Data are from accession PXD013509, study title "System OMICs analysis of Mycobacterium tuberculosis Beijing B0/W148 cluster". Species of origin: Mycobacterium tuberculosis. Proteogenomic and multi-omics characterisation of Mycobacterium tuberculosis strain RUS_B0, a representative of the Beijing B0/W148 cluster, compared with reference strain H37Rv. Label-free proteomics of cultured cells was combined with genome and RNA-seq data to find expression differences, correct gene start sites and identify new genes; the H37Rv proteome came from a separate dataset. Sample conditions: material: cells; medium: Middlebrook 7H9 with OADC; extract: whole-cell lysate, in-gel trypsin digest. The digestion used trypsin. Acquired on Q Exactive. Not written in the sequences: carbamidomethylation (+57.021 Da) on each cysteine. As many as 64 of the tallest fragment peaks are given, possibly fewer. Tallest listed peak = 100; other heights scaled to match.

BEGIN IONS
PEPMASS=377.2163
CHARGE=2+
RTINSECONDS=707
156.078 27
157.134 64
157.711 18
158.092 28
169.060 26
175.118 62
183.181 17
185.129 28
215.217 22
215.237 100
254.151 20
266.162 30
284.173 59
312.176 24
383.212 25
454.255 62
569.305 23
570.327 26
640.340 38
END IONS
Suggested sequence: LADAVHK
Reliability: 95%
Calculated mass: 752.4181 Da; Explained intensity: 35%; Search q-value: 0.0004; Protein: Probable redox regulatory protein Rv0495c (Rv0495c, P9WKU5); Species: Mycobacterium tuberculosis; Observed mass: 752.418 Da
Peaks accounted for:
157.13  a2
185.13  b2
266.16  y2-H2O
284.17  y2
569.31  y5
640.34  y6